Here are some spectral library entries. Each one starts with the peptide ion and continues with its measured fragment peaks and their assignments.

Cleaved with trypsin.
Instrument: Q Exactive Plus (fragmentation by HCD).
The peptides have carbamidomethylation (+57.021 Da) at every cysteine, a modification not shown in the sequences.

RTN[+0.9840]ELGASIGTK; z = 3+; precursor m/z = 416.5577
{87.100, 7%}, {101.071, 13%} internal GA-CO, {102.055, 16%} imm. E, {110.071, 18%},
{112.087, 6%} imm. R-NH3, {115.086, 5%}, {120.081, 12%}, {129.066, 8%} internal GA,
{129.102, 52%} y1-H2O, {130.050, 6%}, {130.086, 23%} y1-NH3, {136.075, 24%},
{143.117, 6%} internal LG-CO, {147.112, 35%} y1, {155.117, 4%}, {157.133, 10%},
{159.076, 5%} internal AS, {166.086, 5%}, {169.096, 6%}, {171.112, 10%} internal LG,
{173.128, 14%}, {175.118, 12%}, {183.112, 11%}, {185.164, 4%},
{187.144, 9%}, {197.128, 4%}, {201.123, 8%} y4-NH3^2, {215.138, 4%},
{216.096, 5%} internal GAS, {246.180, 6%}, {248.159, 10%} y2, {251.149, 4%},
{258.152, 6%} b2, {287.172, 5%} y3-H2O, {301.195, 4%}, {305.181, 34%} y3,
{367.206, 5%}, {367.878, 6%}, {373.181, 53%} b3, {410.573, 8%},
{418.265, 10%} y4, {474.224, 8%}, {484.210, 4%} b4-H2O, {502.222, 100%} b4,
{505.296, 28%} y5, {508.796, 5%}, {509.296, 6%}, {518.796, 5%},
{530.268, 7%}, {555.304, 7%}, {560.328, 4%}, {576.334, 11%} y6,
{587.311, 5%}, {588.347, 9%}, {615.332, 7%}, {616.347, 4%},
{624.330, 4%} precursor^2, {633.354, 51%} y7, {672.328, 14%} b6, {702.367, 6%},
{703.370, 7%}, {715.370, 4%}, {721.419, 7%}, {746.427, 4%}
Assignment confidence: 99%

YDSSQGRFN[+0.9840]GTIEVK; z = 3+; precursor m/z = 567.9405
{119.049, 7%}, {120.080, 4%} imm. F, {129.102, 15%} y1-H2O, {130.086, 10%} y1-NH3,
{136.075, 100%} imm. Y, {136.085, 2%}, {136.091, 2%}, {147.043, 3%},
{147.112, 17%} y1, {157.060, 1%}, {171.111, 1%}, {181.096, 2%},
{201.122, 2%}, {203.065, 1%} internal DS, {215.138, 2%} internal TI, {216.097, 1%} internal SQ,
{228.169, 2%} y2-H2O, {233.090, 2%}, {243.130, 2%} internal IE, {246.179, 18%} y2,
{262.069, 2%}, {279.095, 5%} b2, {357.211, 5%} y3-H2O, {366.128, 1%} b3,
{375.220, 3%} y3, {401.198, 1%} internal GTIE, {476.218, 2%} internal GRFN[+0.9840], {488.306, 1%} y4,
{516.241, 1%}, {517.209, 1%}, {535.792, 1%}, {561.299, 4%} y10^2,
{604.278, 1%}, {616.810, 2%} y11-NH3^2, {625.328, 2%} y11^2, {631.275, 1%},
{646.373, 8%} y6, {647.285, 1%}, {668.842, 5%} y12^2, {691.310, 2%},
{712.357, 10%} y13^2, {752.350, 1%}, {760.865, 3%} y14-H2O^2, {761.370, 5%} y14-H2O^2 isotope,
{769.870, 19%} y14^2, {778.336, 5%}, {796.349, 1%}, {876.418, 3%},
{893.368, 9%}, {908.462, 2%} y8, {936.411, 1%}, {1004.469, 1%},
{1033.421, 2%}, {1049.490, 1%}, {1051.436, 3%}, {1091.503, 3%},
{1136.527, 2%}, {1164.519, 2%}, {1178.537, 5%}, {1265.569, 2%},
{1276.537, 2%}, {1277.576, 2%}, {1293.562, 9%}, {1392.629, 2%}
Assignment confidence: 95%

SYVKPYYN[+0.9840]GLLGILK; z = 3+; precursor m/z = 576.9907
{119.048, 3%}, {120.080, 14%}, {129.101, 53%} y1-H2O, {130.085, 8%} y1-NH3,
{136.075, 56%} imm. Y, {143.117, 4%} internal GL-CO, {147.112, 12%} y1, {159.090, 4%},
{160.074, 2%}, {171.111, 3%} internal GL, {173.127, 4%}, {177.101, 3%},
{178.085, 9%}, {183.148, 3%}, {185.163, 4%}, {199.179, 2%},
{201.122, 12%}, {205.095, 2%}, {223.089, 2%}, {223.106, 100%} a2,
{228.168, 6%} internal VK, {229.116, 2%}, {233.126, 15%} internal PY-CO, {233.161, 3%},
{235.142, 2%}, {242.184, 2%} y2-H2O, {247.142, 2%}, {251.100, 20%} b2,
{260.195, 12%} y2, {261.121, 12%} internal PY, {284.194, 6%} internal GLL, {286.137, 3%} internal N[+0.9840]GL,
{329.183, 2%}, {341.215, 2%} internal GLLG, {346.209, 2%}, {350.168, 3%} b3,
{373.278, 2%} y3, {389.215, 6%} internal KPY, {417.209, 3%}, {424.183, 5%} internal PYY,
{428.248, 2%}, {430.299, 15%} y4, {456.242, 5%}, {460.288, 3%},
{539.209, 4%} internal PYYN[+0.9840], {541.332, 3%}, {543.382, 13%} y5, {552.274, 3%} internal KPYY,
{569.325, 4%}, {623.351, 3%}, {626.348, 8%} y11^2, {651.349, 2%},
{656.464, 4%} y6, {690.396, 5%} y12^2, {713.487, 16%} y7, {738.376, 8%} b6,
{765.444, 3%}, {828.513, 24%} y8, {846.415, 2%}, {980.472, 2%},
{991.574, 13%} y9, {1154.637, 5%} y10, {1233.679, 3%}, {1251.690, 12%} y11
Assignment confidence: 99%

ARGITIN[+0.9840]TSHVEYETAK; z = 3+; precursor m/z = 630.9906
{130.086, 74%} y1-NH3, {136.075, 52%} imm. Y, {143.118, 11%}, {147.112, 100%} y1,
{159.091, 13%}, {173.091, 10%} internal TA, {175.118, 9%}, {183.112, 9%},
{187.143, 11%} internal IT-CO, {193.108, 10%}, {197.103, 9%} internal SH-CO, {200.139, 18%} y2-H2O,
{201.123, 14%} y2-NH3, {209.139, 10%} internal HV-CO, {211.119, 16%} b2-NH3, {215.138, 13%} internal IT,
{218.149, 39%} y2, {225.098, 11%} internal SH, {228.145, 9%} b2, {229.117, 13%} internal IN[+0.9840],
{237.135, 13%} internal HV, {258.144, 9%}, {269.104, 12%}, {293.113, 10%} internal EY,
{319.197, 36%} y3, {398.247, 11%} b4, {448.238, 14%} y4, {488.738, 40%} y8^2,
{499.298, 30%} b5, {503.776, 11%}, {512.779, 42%}, {517.771, 36%} b10-H2O^2,
{526.776, 74%} b10^2, {562.309, 13%}, {576.310, 38%} b11^2, {582.776, 10%} y10^2,
{611.302, 24%} y5, {612.385, 18%} b6, {624.986, 16%} precursor-H2O^3, {625.318, 21%} precursor-NH3^3,
{626.830, 12%}, {640.831, 94%} b12^2, {708.871, 10%}, {722.357, 36%} b13^2,
{727.407, 100%} b7, {740.343, 60%} y6, {747.368, 15%}, {770.497, 12%},
{786.885, 27%} b14^2, {796.420, 9%}, {810.429, 22%}, {828.425, 28%},
{828.903, 27%} b15-NH3^2, {839.411, 69%} y7, {860.937, 13%}, {871.467, 13%},
{874.933, 15%}, {887.494, 28%} a9, {897.476, 48%} b9-H2O, {915.487, 96%} b9,
{976.467, 19%} y8, {992.507, 11%}, {1052.536, 15%} b10, {1123.591, 10%}
Assignment confidence: 99%

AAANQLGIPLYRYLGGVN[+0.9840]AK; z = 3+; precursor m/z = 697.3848
{147.112, 27%} y1, {157.132, 6%}, {159.075, 4%}, {169.095, 9%},
{183.148, 7%} internal IP-CO, {185.127, 5%}, {186.086, 12%} internal AN, {200.138, 10%} y2-H2O,
{201.122, 8%} y2-NH3, {211.142, 6%} internal IP, {214.117, 13%} b3, {218.148, 100%} y2,
{226.080, 7%}, {242.148, 6%} internal QL, {243.107, 20%} internal NQ, {257.122, 6%} internal AAN,
{283.138, 9%}, {297.117, 8%}, {299.169, 6%} internal QLG, {311.133, 12%} b4-NH3,
{314.142, 13%} internal ANQ, {328.158, 12%} b4, {333.174, 33%} y3, {345.185, 5%},
{356.190, 5%} internal NQL, {365.179, 6%}, {368.153, 6%}, {382.205, 6%},
{385.179, 5%} internal AANQ, {410.199, 7%}, {411.197, 4%}, {413.209, 4%} internal NQLG,
{439.188, 12%} b5-NH3, {456.216, 8%} b5, {464.206, 5%}, {481.234, 6%},
{524.279, 6%}, {535.243, 4%}, {546.284, 10%} y6, {552.271, 5%} b6-NH3,
{567.796, 6%}, {667.362, 8%}, {667.859, 9%} y12-NH3^2, {676.366, 82%} y12^2,
{732.908, 6%} y13^2, {761.418, 44%} y14^2, {806.451, 6%} internal PLYRYL, {817.959, 23%} y15^2,
{873.479, 7%} y16-NH3^2, {920.492, 6%}, {991.566, 5%}, {1019.560, 11%},
{1037.559, 4%}, {1134.586, 43%}, {1141.591, 5%} y10, {1161.672, 4%},
{1189.664, 6%}, {1205.623, 10%}, {1304.692, 23%}, {1333.717, 4%},
{1351.728, 33%} y12, {1375.727, 4%}, {1417.775, 12%}, {1521.835, 4%} y14
Assignment confidence: 99%